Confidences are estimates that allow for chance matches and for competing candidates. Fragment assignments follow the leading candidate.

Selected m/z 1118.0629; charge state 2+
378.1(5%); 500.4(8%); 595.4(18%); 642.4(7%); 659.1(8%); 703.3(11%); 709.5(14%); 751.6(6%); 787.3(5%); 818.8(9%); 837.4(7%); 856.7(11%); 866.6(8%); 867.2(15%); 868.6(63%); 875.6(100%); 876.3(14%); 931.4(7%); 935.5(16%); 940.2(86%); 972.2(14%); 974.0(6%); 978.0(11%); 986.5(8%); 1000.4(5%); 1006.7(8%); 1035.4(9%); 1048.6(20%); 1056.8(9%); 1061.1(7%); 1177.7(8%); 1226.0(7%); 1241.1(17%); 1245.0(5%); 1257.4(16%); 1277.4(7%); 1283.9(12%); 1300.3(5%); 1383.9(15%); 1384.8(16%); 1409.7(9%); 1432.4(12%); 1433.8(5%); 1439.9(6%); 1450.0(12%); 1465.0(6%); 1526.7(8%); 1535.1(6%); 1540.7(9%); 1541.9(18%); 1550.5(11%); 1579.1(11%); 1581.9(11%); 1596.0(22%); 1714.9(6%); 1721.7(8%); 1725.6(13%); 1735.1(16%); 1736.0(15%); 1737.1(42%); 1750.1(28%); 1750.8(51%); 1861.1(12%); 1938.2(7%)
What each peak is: 875.6 -> y16++ | 940.2 -> y17++ | 1750.1 -> y16 | 1596.0 -> y14 | 595.4 -> y5 | 935.5 -> b10-H2O or y8 | 1383.9 -> y12 | 709.5 -> y6 | 1861.1 -> y17-H2O | 1006.7 -> y9 | 866.6 -> y16-H2O++
Peptide matches:
1. DAGIEPGPDTYLALLNAYAE(+14.02)K	35%
2. other	65%
Precursor neutral mass: 2234.111 Da

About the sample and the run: Sampled organism(s): Homo sapiens. Sample conditions: strain: MCF-7; material: cells; extract: immunoprecipitate, in-gel trypsin digest. Protease: trypsin. Fragment m/z values are accurate only to about 0.5.